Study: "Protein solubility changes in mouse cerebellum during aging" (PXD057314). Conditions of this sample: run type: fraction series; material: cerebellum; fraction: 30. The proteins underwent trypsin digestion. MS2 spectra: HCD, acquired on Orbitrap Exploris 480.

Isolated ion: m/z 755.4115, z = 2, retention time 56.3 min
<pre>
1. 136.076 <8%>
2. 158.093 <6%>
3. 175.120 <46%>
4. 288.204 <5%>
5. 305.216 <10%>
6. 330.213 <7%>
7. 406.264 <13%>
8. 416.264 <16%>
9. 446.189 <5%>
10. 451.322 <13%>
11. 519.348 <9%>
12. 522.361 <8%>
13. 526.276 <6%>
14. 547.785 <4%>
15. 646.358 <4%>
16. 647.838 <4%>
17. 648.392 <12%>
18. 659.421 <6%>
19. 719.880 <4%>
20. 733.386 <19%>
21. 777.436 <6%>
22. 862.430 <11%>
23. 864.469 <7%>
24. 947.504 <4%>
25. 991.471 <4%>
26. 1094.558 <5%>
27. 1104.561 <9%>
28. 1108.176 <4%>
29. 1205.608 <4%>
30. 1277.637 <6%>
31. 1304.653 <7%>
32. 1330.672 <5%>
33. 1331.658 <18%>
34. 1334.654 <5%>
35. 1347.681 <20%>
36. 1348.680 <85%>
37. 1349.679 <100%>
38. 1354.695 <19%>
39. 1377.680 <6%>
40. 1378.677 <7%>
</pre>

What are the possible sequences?
(+304.21)-TLEESTEQIR (99%)

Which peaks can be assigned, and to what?
175.120 = y1; 733.386 = y6; 416.264 = y3; 406.264 = b1; 648.392 = b3; 862.430 = y7; 305.216 = whole tag; 1104.561 = y9; 519.348 = b2; 864.469 = b5; 158.093 = y1-17; 777.436 = b4; 1094.558 = b7; 446.189 = int STEQ; 288.204 = y2; 947.504 = b6-18; 991.471 = y8; 646.358 = y5

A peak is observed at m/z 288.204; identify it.
That peak, m/z 288.204, is y2: the last 2 residues (IR), charge 1+.

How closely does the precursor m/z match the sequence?
Error in ppm: +5.1 (calculated m/z 755.4076).

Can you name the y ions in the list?
y1, y2, y3, y5, y6, y7, y8 and y9.